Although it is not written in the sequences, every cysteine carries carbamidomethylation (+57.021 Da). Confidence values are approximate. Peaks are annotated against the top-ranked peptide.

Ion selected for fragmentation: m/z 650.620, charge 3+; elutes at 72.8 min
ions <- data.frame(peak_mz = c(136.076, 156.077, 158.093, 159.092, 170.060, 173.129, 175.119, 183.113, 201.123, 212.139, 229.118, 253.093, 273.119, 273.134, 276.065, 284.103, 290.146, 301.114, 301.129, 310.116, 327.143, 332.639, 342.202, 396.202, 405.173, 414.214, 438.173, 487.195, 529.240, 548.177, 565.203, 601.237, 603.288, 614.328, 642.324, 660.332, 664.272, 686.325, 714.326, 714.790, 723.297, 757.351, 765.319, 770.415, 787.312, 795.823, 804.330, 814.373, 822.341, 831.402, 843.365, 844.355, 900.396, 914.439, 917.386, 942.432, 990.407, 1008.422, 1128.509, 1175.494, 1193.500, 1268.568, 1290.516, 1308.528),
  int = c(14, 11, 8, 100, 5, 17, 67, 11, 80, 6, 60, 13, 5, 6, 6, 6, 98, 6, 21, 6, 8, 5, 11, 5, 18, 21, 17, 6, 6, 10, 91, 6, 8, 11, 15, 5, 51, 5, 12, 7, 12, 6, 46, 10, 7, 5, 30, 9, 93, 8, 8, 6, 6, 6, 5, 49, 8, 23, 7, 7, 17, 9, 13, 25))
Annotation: 159.092: immonium W | 290.146: y(2) | 822.341: y(7) | 565.203: y(4) | 201.123: a(2) | 175.119: y(1) | 229.118: b(2) | 664.272: y(5) | 942.432: b(8) | 765.319: y(6) | 804.330: y(7)-H2O | 1308.528: y(11) | 1008.422: y(8) | 301.129: internal-YH | 414.214: internal-LYH | 405.173: y(3) | 438.173: internal-HN(deam)GQ | 1193.500: y(10) | 642.324: b(5) | 136.076: immonium Y | 1290.516: y(11)-H2O | 253.093: internal-HN(deam) | 723.297: y(12)++ | 614.328: a(5) | 342.202: b(3) | 548.177: y(4)-NH3 | 1268.568: b(11)-H2O | 814.373: b(7) | 990.407: y(8)-H2O | 158.093: y(1)-NH3 | 714.790: y(12)-NH3++ | 1128.509: b(9) | 1175.494: y(10)-H2O | 301.114: internal-N(deam)GQ | 310.116: internal-HN(deam)G | 487.195: internal-N(deam)GQW | 529.240: internal-LYHN(deam) | 914.439: a(8) | 273.134: internal-YH-CO | 757.351: b(6) | 276.065: internal-CD | 917.386: y(15)-NH3++ | 795.823: y(13)-H2O++ | 332.639: y(5)++ | 273.119: y(2)-NH3
Call: VELYHN(deam)GQWGTVCDDR - 99%
Mods: deamidation on N6
Theoretical neutral mass: 1948.8374 Da
Matched intensity: 88%
Bonds covered: 14 of 15
Protein match: Soluble scavenger receptor cysteine-rich domain-containing protein SSC5D (LOC127367859, A0A8C4EB76)

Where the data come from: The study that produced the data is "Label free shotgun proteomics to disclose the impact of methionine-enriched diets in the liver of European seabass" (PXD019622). The sample is from Dicentrarchus labrax. Sample conditions: material: liver; time: 85 days of feeding. enzyme=trypsin. Acquired on Q Exactive.